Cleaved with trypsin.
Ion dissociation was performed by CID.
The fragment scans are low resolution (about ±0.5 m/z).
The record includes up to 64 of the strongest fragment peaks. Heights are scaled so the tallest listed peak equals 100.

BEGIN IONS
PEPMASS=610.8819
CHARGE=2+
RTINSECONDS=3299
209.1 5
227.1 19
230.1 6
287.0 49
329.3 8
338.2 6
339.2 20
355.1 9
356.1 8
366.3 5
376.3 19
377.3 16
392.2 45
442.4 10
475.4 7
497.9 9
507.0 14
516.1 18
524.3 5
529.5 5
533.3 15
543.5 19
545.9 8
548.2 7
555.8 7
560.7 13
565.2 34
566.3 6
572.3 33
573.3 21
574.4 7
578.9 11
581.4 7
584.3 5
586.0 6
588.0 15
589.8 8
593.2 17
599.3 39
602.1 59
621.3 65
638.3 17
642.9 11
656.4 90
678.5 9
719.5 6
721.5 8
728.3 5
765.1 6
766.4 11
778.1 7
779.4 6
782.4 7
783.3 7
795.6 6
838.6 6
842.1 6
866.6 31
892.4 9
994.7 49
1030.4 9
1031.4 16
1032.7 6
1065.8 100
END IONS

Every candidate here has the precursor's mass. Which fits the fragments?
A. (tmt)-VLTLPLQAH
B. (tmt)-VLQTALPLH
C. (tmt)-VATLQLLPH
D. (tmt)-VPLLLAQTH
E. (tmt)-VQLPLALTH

A, sequence (tmt)-VLTLPLQAH. Tally of matched b and y ions: 14 for A, 6 for B, 4 for C, 5 for D and 3 for E.

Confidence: confident
Peak annotations: [(209.1, "y(2)-H2O"), (227.1, "y(2)"), (329.3, "b(1)"), (338.2, "y(3)-NH3"), (355.1, "y(3)"), (442.4, "b(2)"), (543.5, "b(3)"), (565.2, "y(5)"), (566.3, "y(5) M+1"), (602.1, "p-H2O++"), (656.4, "b(4)"), (678.5, "y(6)"), (779.4, "y(7)"), (838.6, "a(6)"), (866.6, "b(6)"), (994.7, "b(7)"), (1065.8, "b(8)")]